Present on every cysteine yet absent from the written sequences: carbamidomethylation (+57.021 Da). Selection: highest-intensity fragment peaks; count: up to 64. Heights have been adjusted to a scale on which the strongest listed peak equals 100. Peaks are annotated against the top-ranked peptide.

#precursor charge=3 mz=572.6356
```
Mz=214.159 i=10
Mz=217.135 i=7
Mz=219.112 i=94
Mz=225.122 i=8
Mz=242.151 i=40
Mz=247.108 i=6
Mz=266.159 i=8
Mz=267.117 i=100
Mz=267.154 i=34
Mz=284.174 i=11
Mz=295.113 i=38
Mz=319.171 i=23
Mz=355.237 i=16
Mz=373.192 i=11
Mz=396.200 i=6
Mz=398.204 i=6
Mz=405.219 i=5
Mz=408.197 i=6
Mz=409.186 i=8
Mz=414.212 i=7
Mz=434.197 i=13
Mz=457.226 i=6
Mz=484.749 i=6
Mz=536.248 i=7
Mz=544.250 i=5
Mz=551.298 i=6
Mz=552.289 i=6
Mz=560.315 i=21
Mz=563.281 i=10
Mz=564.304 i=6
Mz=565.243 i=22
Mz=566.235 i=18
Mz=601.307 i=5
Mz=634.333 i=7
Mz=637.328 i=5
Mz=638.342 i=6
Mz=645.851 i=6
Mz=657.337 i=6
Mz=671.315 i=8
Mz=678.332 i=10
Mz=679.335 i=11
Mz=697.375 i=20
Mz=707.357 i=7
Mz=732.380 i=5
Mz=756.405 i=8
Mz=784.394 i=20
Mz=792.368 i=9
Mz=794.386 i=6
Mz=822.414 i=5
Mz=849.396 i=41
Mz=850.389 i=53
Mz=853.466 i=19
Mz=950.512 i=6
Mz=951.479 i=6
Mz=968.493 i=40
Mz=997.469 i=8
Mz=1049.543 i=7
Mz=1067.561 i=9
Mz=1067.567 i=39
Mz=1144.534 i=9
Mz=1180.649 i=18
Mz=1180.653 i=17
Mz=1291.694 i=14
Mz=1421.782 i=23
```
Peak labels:
284.174  y2
560.315  y4
697.375  y5
853.466  y7
968.493  y8
484.749  y8^2
1067.561  y9
1180.649  y10
1421.782  y12
295.113  b2
408.197  b3
536.248  b4
266.159  y2-H2O
951.479  y8-NH3
1049.543  y9-H2O
1291.694  y11-NH3
645.851  y11-H2O^2
267.117  a2
373.192  internal MLQ
414.212  internal HYI
Sequences that fit: {"YMLQIVDGVHYIHK": "high, 99%"}
PTMs: none; Intensity explained: 37%; Cleavages seen: 9 of 13; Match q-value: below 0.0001

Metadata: This one is from Oncorhynchus mykiss. Experimental condition: material: posterior intestinal mucosa; treatment: mock exposure (sterile tryptic soya broth); time: 3 days post exposure; extract: FASP tryptic digest. Cleavage enzyme: trypsin. The mass spectrometer used for acquisition was TripleTOF 5600.